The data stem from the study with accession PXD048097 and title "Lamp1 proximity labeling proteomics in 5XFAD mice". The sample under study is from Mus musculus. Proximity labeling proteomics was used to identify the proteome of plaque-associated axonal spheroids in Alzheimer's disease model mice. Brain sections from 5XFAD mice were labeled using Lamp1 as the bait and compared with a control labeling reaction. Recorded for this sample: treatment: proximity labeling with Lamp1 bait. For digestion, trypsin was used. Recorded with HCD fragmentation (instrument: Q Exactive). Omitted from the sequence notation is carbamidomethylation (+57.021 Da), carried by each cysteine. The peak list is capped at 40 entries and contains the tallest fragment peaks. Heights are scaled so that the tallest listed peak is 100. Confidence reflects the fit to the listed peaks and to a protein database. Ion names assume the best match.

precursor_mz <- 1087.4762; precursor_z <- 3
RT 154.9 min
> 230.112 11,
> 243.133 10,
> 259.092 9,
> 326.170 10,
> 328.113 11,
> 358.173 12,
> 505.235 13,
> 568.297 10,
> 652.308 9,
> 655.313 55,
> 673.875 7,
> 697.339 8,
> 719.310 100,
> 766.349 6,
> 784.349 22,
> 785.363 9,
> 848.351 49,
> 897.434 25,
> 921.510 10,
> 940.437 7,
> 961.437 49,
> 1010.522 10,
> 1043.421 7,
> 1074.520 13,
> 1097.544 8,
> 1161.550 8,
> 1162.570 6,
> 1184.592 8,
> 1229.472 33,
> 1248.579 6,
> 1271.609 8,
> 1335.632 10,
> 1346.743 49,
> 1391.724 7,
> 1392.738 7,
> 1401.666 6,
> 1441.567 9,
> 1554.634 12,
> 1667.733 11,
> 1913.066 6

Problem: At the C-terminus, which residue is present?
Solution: Arginine [R].

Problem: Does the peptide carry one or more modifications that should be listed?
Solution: The answer is yes: oxidation on M8 and oxidation on M26.

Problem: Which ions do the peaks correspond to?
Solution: y6+ = 719.310, y7+ +E = 848.351, y8+ +L = 961.437, y9+ +L = 1074.520, y10+ +S = 1161.550, y11+ +S = 1248.579, y12+ +S = 1335.632, b2+ +TQ = 230.112, b3+ +Q = 358.173, b4+ +F = 505.235, b5+ +F = 652.308, b8+ +DEM(+15.99) = 1043.421, b10+ +AD = 1229.472, b12+ +PD = 1441.567, b13+ +L = 1554.634, b14+ +L = 1667.733, y6-CH4SO+ = 655.313, y8-CH4SO+ = 897.434, y9-CH4SO+ = 1010.522, y11-CH4SO+ = 1184.592, y12-CH4SO+ = 1271.609, LE internal = 243.133, EE internal = 259.092, PDL internal = 326.170, DPD internal = 328.113, PDLLE internal = 568.297, PDLLEE internal = 697.339

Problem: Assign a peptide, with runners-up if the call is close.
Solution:
* TQQFFDEM(+15.99)ADPDLLEESSSLLEPNEM(+15.99)GR (99%)

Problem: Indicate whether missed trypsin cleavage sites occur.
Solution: No site was missed.

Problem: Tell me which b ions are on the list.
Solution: b2, b3, b4, b5, b8, b10, b12, b13 and b14.